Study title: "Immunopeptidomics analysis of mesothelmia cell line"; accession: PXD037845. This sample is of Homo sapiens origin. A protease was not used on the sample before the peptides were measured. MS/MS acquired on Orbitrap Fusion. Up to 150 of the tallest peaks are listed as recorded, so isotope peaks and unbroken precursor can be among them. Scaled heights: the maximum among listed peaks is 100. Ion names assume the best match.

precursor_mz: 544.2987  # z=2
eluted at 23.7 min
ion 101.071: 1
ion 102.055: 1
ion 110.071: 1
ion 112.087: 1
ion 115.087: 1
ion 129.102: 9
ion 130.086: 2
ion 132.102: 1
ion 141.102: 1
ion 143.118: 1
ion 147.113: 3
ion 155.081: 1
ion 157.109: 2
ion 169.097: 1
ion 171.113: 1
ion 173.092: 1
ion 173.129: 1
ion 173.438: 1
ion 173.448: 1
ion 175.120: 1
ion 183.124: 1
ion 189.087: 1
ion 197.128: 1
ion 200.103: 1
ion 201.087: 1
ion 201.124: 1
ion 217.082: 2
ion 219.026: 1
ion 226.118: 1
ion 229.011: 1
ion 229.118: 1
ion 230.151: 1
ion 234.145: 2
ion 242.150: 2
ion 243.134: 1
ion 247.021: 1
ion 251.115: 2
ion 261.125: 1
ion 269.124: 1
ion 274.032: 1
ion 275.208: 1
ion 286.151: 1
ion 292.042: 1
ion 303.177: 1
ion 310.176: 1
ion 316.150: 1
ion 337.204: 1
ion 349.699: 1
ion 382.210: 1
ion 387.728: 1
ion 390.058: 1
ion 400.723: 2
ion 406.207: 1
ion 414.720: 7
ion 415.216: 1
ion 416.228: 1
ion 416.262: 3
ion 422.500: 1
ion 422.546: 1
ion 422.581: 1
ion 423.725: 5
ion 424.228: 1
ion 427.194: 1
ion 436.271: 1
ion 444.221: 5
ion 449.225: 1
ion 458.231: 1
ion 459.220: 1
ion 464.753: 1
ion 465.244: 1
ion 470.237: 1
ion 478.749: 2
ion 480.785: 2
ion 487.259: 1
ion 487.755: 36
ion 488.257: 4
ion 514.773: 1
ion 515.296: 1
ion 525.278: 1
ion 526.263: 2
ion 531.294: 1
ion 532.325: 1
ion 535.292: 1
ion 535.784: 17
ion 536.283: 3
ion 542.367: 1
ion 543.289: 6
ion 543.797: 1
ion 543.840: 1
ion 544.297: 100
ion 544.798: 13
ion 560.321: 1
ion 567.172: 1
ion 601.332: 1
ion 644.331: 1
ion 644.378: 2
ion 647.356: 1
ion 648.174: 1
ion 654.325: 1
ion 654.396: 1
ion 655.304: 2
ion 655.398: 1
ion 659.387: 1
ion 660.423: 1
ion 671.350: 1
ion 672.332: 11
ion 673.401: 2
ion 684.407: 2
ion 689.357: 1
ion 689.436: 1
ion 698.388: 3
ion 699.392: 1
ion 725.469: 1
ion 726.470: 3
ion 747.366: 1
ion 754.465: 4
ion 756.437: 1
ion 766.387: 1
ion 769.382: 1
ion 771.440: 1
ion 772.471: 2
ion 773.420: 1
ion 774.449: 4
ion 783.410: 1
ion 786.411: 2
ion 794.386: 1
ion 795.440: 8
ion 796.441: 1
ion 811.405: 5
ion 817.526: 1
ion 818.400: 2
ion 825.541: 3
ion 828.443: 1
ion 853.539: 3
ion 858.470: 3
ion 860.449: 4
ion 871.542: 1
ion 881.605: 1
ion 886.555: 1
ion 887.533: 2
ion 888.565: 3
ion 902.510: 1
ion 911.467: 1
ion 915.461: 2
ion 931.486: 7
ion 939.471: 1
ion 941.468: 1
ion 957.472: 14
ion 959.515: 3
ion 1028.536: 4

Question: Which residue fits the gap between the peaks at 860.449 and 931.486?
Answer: Delta = 71.037; match: alanine (A) (residue mass 71.037).

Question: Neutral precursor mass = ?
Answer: Evaluating 2 × (m/z − 1.00728) gives 1086.583 Da.

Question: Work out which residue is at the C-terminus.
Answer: L/I (leucine or isoleucine).

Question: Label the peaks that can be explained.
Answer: y1 132.10 | y3 416.26 | y5 644.38 | y6 773.42 | y7 860.45 | y8 931.49 | b4 444.22 | b6 672.33 | b7(2+) 414.72 | b8(2+) 478.75 | y2-18 242.15 | y2-17 243.13 | b4-17 427.19 | b5-18 525.28 | b5-17 526.26 | b6-18 654.33 | b6-17 655.30 | b7-17 811.41 | b7-17(2+) 406.21 | b8-17 939.47 | b8-17(2+) 470.24 | a4 416.23 | p-18(2+) 535.29 | p-17(2+) 535.78 | p(2+) 544.30 | internal-SEV 316.15 | immonium Q 101.07 | immonium E 102.06 | immonium R-17 112.09 | p-17(2+) isotope 536.28 | p(2+) isotope 544.80

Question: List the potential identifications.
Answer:
  RASEVERQL (confident, 99%)